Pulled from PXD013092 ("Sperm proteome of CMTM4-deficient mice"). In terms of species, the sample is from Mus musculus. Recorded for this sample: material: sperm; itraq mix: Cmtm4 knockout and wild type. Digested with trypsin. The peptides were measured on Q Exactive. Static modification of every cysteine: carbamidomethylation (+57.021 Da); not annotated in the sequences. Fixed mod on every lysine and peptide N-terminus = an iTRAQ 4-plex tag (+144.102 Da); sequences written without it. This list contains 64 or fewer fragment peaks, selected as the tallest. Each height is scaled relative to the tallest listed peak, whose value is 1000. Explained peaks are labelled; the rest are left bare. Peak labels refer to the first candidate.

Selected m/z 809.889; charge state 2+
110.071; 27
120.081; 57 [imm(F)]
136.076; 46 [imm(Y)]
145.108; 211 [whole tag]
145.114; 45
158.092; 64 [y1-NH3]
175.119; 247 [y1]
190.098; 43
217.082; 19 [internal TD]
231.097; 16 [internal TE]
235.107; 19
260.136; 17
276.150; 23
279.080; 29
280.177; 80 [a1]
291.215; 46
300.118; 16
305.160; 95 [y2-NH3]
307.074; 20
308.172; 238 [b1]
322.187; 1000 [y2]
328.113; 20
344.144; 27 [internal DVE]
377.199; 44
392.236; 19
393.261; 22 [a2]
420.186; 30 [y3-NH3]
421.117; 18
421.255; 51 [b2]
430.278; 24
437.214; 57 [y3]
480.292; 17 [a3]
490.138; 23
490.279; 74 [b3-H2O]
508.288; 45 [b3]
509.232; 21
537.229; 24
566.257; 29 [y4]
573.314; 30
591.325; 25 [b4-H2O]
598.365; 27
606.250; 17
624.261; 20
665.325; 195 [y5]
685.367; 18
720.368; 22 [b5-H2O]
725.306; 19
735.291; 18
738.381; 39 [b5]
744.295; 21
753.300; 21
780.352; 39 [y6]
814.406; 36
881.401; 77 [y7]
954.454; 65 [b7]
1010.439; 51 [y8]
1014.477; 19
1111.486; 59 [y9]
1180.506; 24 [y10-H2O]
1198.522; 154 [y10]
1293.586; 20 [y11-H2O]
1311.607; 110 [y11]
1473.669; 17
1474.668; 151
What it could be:
  YLSTETDVEDFR, 99%
Share of listed intensity explained: 79%; Bond coverage: 11 of 11; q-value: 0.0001